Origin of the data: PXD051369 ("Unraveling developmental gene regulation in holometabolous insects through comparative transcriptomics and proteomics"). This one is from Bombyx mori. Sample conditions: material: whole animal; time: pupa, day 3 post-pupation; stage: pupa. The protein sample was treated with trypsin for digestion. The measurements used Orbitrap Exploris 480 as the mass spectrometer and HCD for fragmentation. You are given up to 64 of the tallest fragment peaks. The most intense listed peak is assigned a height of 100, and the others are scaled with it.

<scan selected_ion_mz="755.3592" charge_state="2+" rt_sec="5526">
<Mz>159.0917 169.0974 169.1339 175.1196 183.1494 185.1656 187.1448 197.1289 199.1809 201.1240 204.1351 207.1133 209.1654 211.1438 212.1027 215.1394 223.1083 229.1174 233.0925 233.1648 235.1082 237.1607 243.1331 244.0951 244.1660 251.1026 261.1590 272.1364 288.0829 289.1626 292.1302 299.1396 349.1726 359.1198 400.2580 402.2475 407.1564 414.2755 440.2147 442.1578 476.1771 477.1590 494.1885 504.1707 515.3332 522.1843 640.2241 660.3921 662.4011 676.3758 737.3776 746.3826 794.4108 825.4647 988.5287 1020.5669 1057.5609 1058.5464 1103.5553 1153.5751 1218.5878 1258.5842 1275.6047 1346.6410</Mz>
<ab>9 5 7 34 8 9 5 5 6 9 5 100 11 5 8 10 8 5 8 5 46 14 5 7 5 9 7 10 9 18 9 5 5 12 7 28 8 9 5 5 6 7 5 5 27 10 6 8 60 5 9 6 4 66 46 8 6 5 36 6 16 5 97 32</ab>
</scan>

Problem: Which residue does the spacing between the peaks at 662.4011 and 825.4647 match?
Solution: The step is 163.0636; tyrosine (Y) has residue mass 163.0633 and matches it.

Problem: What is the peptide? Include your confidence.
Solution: YAGDDYYFIINR, fairly confident

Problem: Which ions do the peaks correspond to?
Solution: 175.1196 (y1) | 207.1133 (a2) | 233.1648 (internal-FI-CO) | 235.1082 (b2) | 244.0951 (internal-AGD) | 261.1590 (internal-FI) | 272.1364 (y2-NH3) | 288.0829 (internal-GDD) | 289.1626 (y2) | 292.1302 (b3) | 359.1198 (internal-AGDD) | 402.2475 (y3) | 407.1564 (b4) | 494.1885 (a5) | 504.1707 (b5-H2O) | 515.3332 (y4) | 522.1843 (b5) | 662.4011 (y5) | 825.4647 (y6) | 988.5287 (y7) | 1103.5553 (y8) | 1218.5878 (y9) | 1258.5842 (y10-NH3) | 1275.6047 (y10) | 1346.6410 (y11)

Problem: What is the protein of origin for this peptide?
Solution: Hemolin (A0A8R2M820), residues 9317 to 9328 (shared; other genes: 1).

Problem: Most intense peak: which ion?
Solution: m/z 207.1133 represents a2, namely the first 2 residues (YA), charge 1+, minus CO.